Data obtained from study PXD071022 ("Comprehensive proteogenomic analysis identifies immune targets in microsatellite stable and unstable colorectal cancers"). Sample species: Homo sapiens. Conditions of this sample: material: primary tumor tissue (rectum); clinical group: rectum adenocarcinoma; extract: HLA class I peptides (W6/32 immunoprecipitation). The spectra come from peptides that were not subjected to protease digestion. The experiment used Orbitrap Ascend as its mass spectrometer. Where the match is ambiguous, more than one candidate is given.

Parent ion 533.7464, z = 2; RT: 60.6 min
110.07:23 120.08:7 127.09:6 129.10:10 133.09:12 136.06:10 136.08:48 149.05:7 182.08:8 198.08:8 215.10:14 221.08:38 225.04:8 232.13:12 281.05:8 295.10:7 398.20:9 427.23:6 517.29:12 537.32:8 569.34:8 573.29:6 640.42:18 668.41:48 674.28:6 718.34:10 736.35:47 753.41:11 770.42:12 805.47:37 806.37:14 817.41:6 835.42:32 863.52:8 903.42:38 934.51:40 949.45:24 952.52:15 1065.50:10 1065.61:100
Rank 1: YPTDAYSHL (moderate)
Precursor neutral mass: 1065.478 Da
Interpreted peaks:
110.07	imm. H
136.08	imm. Y
806.37	y7
903.42	y8
Another precursor seems to contribute: RLAEVVHEL [z=2] - y3 398.20, b5 569.34, b6 668.41, b7 805.47, b8 934.51